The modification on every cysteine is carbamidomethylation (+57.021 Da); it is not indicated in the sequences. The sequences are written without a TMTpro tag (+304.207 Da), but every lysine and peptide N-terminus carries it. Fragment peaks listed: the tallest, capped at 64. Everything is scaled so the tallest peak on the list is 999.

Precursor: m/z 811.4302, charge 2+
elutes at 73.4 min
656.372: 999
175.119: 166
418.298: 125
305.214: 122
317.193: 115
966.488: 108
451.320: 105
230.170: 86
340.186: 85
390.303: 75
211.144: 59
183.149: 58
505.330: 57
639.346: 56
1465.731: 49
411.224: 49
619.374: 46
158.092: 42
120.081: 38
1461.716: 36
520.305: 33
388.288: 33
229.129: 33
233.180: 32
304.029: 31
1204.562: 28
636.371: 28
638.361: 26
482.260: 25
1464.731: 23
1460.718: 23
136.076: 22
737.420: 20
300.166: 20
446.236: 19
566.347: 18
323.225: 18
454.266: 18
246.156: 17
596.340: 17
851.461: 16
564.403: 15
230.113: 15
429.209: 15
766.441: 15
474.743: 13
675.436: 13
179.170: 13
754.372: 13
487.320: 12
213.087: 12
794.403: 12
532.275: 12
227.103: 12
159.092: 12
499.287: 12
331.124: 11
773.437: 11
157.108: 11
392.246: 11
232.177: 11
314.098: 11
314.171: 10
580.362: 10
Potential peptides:
  LSMTNDPLEAAR (confidence 0.99)
Chemical formula: C62[13C]7H117N17[15N]2O23S | Theoretical neutral mass: 1620.8466 Da | Mass error: -0.5 ppm | Bond coverage: 10 of 11 | From protein: Ornithine transcarbamylase, mitochondrial (Otc, P00481) | Species: Rattus norvegicus | Order taken from the database: P7-L8
Annotated peaks:
656.372: 999 [y6+]
175.119: 166 [y1+]
418.298: 125 [b1+]
305.214: 122 [intact tag]
317.193: 115 [y3+]
966.488: 108 [b6+]
451.320: 105 [?]
230.170: 86 [?]
340.186: 85 [internal-PLE]
390.303: 75 [a1+]
211.144: 59 [internal-PL]
183.149: 58 [internal-PL-CO]
505.330: 57 [b2+]
639.346: 56 [y6-NH3+]
1465.731: 49 [?]
411.224: 49 [internal-PLEA]
619.374: 46 [?]
158.092: 42 [y1-NH3+]
120.081: 38 [?]
1461.716: 36 [?]
520.305: 33 [?]
388.288: 33 [?]
229.129: 33 [y2-NH3+]
233.180: 32 [?]
304.029: 31 [?]
1204.562: 28 [y11+]
636.371: 28 [b3+]
638.361: 26 [y6-H2O+]
482.260: 25 [internal-PLEAA]
1464.731: 23 [?]
1460.718: 23 [?]
136.076: 22 [?]
737.420: 20 [b4+]
300.166: 20 [y3-NH3+]
446.236: 19 [y4+]
566.347: 18 [?]
323.225: 18 [?]
454.266: 18 [?]
246.156: 17 [y2+]
596.340: 17 [?]
851.461: 16 [b5+]
564.403: 15 [?]
230.113: 15 [?]
429.209: 15 [y4-NH3+]
766.441: 15 [?]
474.743: 13 [?]
675.436: 13 [?]
179.170: 13 [?]
754.372: 13 [y7-NH3+]
487.320: 12 [b2-H2O+]
213.087: 12 [internal-DP]
794.403: 12 [?]
532.275: 12 [?]
227.103: 12 [?]
159.092: 12 [?]
499.287: 12 [?]
331.124: 11 [internal-TND]
773.437: 11 [?]
157.108: 11 [y1-H2O+]
392.246: 11 [?]
232.177: 11 [?]
314.098: 11 [?]
314.171: 10 [internal-LEA]
580.362: 10 [?]

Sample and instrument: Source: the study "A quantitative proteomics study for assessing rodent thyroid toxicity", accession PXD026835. The sample was obtained from Rattus norvegicus. Sample details: strain: Wistar (RjHan:WI), male; material: liver; fraction: 2. Enzyme: trypsin. MS instrument: Q Exactive HF | fragmentation: HCD.